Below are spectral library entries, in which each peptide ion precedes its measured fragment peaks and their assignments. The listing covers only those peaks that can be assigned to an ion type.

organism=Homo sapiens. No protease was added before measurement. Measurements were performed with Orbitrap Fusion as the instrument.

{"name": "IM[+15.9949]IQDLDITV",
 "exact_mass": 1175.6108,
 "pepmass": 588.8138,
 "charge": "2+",
 "mzs": [86.09,118.09,201.12,219.13,261.13,357.18,617.30,730.38,827.40,845.41,958.49,1059.54],
 "intensities": [440,122,135,674,205,65,124,176,122,550,999,894],
 "ann": ["immonium L/I","y1","y2-H2O","y2","b2","int. IQD","b5","b6","b7-H2O","b7","b8","b9"]}
Confidence in the match: 0.99

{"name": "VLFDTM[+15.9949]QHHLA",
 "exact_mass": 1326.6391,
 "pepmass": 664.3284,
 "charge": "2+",
 "mzs": [120.08,185.16,213.16,853.40,968.42,1051.49,1115.49,1228.57,1238.60,1327.65],
 "intensities": [15,33,19,12,21,37,81,18,11,999],
 "ann": ["immonium F","a2","b2","y7","y8","y9-CH4SO","y9","y10","b10","prec"]}
Confidence in the match: 0.99

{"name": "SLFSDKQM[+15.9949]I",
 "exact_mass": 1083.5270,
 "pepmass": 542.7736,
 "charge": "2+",
 "mzs": [84.08,86.10,120.08,132.10,173.13,201.12,207.11,235.11,279.14,331.16,348.19,389.19,407.20,459.22,535.29,650.32,673.35,720.33,737.35,806.40,820.42,866.41,867.40,884.42,953.44,1084.54],
 "intensities": [20,90,145,21,325,123,15,12,19,12,35,18,15,21,20,56,20,11,200,38,58,26,23,487,138,999],
 "ann": ["immonium K-NH3","immonium L/I","immonium F","y1","a2","b2","int. FS-CO","int. FS","y2","b6-NH3^2","b3","y3-H2O","y3","int. SDKQ","y4","y5","y6-CH4SO","y6-NH3","y6","b7","y7-CH4SO","y7-H2O","y7-NH3","y7","b8","prec"]}
Confidence in the match: 0.99

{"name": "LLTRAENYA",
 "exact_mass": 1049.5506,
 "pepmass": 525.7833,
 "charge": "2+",
 "mzs": [86.10,87.06,136.08,199.18,227.18,253.12,472.25,484.32,555.36,656.41,684.41,770.45,798.45,807.37,824.39,920.45,933.52,937.48,944.49,961.52,1050.55],
 "intensities": [143,12,252,68,28,26,15,12,12,35,70,26,277,44,161,18,116,16,45,125,999],
 "ann": ["immonium L/I","immonium N","immonium Y","a2","b2","y2","b8-H2O^2","b4","b5","a6","b6","a7","b7","y7-NH3","y7","y8-NH3","a8","y8","b8-NH3","b8","prec"]}
Confidence in the match: 0.99

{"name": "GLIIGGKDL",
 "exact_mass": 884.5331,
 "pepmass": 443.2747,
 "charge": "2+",
 "mzs": [84.08,86.10,132.10,143.12,171.11,186.12,199.18,227.18,243.15,244.13,247.13,256.20,284.20,301.15,356.23,358.17,369.29,375.22,397.28,432.25,454.30,471.26,489.27,584.34,602.35,715.44,754.45,885.54],
 "intensities": [98,999,32,244,164,116,106,52,81,10,16,12,330,22,37,146,23,48,93,91,16,104,713,44,754,456,50,164],
 "ann": ["immonium K-NH3","immonium L/I","y1","a2","b2","int. GK","int. LI-CO","int. LI","int. GGK","int. KD","y2","a3","b3","int. GKD","int. IGGK","int. GGKD","a4","y3","b4","y4","b5","y5-H2O","y5","y6-H2O","y6","y7","b8","prec"]}
Confidence in the match: 0.99